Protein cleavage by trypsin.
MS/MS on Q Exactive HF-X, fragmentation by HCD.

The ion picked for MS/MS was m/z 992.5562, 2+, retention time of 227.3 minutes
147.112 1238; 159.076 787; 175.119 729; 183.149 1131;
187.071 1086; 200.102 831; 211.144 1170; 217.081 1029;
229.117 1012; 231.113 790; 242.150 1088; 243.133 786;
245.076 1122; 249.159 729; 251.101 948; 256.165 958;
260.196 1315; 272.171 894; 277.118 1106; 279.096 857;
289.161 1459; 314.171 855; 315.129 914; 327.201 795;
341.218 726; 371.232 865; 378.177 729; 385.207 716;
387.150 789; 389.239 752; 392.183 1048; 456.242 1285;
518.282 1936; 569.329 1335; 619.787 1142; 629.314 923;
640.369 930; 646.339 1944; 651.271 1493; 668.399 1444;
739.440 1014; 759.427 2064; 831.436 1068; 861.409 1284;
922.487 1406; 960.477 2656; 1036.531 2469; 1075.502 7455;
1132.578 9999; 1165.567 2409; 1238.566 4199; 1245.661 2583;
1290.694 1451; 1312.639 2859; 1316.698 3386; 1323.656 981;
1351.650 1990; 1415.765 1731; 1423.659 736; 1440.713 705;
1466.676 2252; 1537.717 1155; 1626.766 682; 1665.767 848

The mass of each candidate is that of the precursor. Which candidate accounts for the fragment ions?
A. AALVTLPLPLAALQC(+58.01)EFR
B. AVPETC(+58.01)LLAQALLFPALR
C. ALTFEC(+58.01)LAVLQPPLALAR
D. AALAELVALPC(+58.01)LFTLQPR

(D)

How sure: high, 99%
Annotation:
1132.578,y9
1316.698,y11
1245.661,y10
1415.765,y12
668.399,b7
569.329,b6
456.242,b5
739.440,b8
256.165,b3
272.171,y2
314.171,LAE internal
327.201,b4
175.119,y1
385.207,ALAE internal